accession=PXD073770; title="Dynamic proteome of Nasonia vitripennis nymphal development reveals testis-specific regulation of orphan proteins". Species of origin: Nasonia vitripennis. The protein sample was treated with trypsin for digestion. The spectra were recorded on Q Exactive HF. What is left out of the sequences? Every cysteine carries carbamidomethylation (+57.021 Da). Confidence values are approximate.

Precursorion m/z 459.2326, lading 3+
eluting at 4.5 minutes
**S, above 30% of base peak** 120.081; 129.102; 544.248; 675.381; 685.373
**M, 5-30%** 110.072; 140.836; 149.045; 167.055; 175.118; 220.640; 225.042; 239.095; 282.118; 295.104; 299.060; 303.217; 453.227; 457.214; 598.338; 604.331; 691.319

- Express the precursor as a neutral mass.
  The m/z less the proton mass (1.00728), all multiplied by 3, is 1374.676 Da.

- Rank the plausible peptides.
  {"GRENSFSGTHKR": "99%"}

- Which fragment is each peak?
  110.07 = imm H | 120.08 = imm F | 175.12 = y1 | 220.64 = y3++ | 303.22 = y2 | 453.23 = parent-H2O+++ | 457.21 = b4 | 544.25 = b5 | 598.34 = y5 | 685.37 = y6 | 691.32 = b6